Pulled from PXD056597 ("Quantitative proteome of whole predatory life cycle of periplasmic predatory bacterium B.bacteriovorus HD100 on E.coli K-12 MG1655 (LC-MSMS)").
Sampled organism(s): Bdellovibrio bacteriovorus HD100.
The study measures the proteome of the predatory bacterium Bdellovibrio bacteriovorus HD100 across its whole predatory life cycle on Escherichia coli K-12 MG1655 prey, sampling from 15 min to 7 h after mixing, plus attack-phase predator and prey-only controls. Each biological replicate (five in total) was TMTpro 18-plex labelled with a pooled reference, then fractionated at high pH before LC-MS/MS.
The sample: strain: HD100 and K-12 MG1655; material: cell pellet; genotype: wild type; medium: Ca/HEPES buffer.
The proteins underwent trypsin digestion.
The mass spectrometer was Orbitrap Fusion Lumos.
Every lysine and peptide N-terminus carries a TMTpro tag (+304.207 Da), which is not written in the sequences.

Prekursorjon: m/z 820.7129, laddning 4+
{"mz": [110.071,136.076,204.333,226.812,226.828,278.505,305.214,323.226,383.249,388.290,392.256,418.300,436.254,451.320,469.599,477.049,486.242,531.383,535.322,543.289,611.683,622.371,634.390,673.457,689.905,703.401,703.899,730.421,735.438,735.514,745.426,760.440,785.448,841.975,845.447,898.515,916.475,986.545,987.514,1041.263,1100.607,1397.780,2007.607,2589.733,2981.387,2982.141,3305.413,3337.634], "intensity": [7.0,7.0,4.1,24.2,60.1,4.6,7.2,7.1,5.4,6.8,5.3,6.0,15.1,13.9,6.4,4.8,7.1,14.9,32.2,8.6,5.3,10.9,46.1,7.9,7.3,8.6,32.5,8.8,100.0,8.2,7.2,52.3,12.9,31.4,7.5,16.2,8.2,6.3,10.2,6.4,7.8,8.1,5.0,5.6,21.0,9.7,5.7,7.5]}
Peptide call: KAYGTNYLYLSPTVIAADGVNVVSR [highly likely, 90%]
Modified residues: only the fixed ones | Error: +2.0 ppm | Intensity explained: 29% | Bond coverage: 11 of 24 | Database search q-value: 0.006 | Source protein: Alginate export domain-containing protein (Bd3348, Q6MI29) | Location: 51-75 | Protein's organism: Bdellovibrio bacteriovorus | Residues the ladder does not order: K1-N6, P12-V14, G19-R25
Peak labels:
136.08	imm Y
305.21	whole tag
622.37	b6++
703.90	b7++
730.42	y7
760.44	b8++
841.98	b9++
845.45	y8
898.52	b10++
916.48	y9
987.51	y10
1100.61	y11
1397.78	y14